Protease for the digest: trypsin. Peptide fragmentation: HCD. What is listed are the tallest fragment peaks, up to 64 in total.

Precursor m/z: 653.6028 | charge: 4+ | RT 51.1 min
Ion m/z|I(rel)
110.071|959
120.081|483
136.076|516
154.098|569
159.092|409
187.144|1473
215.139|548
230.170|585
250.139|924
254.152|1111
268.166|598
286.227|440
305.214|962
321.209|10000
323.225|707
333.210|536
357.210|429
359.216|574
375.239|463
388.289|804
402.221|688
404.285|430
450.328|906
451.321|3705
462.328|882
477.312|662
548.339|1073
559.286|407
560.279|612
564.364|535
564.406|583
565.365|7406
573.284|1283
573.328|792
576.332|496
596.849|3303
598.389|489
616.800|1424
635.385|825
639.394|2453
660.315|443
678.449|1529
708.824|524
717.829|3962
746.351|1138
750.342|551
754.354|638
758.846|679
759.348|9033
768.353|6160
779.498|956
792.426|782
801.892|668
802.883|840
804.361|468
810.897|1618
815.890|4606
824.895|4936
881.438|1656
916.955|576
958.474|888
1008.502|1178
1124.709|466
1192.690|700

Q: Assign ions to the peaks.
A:
  110.071 imm H
  187.144 int(TL-CO)
  215.139 int(TL)
  305.214 tag ion
  404.285 b1
  451.321 y1
  548.339 y2-NH3
  565.365 y2
  573.284 b7(2+)
  616.800 b8(2+)
  660.315 b9(2+)
  678.449 y3
  708.824 b10-H2O(2+)
  717.829 b10(2+)
  759.348 b11-H2O(2+)
  768.353 b11(2+)
  779.498 y4
  792.426 b4
  815.890 b12-H2O(2+)
  824.895 b12(2+)
  881.438 b13(2+)
  916.955 b14(2+)
  958.474 b15-H2O(2+)
  1008.502 b6

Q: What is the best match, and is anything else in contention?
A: (+304.21)-VC(+57.02)IDSEHSSDTLLATLNK(+304.21) (prob. 99%)

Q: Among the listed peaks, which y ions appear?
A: y1, y2, y3 and y4.

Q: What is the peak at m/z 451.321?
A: Ion y1 is the peak at m/z 451.321: the last residue (K), charge 1+.

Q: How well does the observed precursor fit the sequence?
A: m/z calculated: 653.6028. Resulting error: 0.0 ppm.

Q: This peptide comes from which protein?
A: Copper transport protein ATOX1 (Atox1, O08997), residues 40 to 57.